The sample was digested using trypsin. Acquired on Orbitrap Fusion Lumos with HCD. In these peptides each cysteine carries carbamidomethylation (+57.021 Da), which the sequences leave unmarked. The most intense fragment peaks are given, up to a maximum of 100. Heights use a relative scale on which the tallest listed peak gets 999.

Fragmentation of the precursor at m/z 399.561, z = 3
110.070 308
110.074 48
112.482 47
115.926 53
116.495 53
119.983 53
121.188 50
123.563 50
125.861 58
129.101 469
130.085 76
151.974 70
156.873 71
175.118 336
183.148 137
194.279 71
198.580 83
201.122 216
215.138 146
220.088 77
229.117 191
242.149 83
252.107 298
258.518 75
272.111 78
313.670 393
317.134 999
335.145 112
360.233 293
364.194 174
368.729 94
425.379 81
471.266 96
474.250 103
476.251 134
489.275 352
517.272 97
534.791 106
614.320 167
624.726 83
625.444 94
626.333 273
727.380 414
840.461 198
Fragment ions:
m/z 110.07: imm H
m/z 175.12: y1
m/z 201.12: int. VE-CO
m/z 215.14: int. LT
m/z 229.12: int. VE
m/z 313.67: y5++
m/z 360.23: y3
m/z 364.19: y6++
m/z 471.27: y4-H2O
m/z 476.25: y8-H2O++
m/z 489.28: y4
m/z 534.79: y9++
m/z 626.33: y5
m/z 727.38: y6
m/z 840.46: y7
Peptide call: KVELTHEGKR (confidence 99%)
Mods: none | Calculated monoisotopic mass: 1195.6673 Da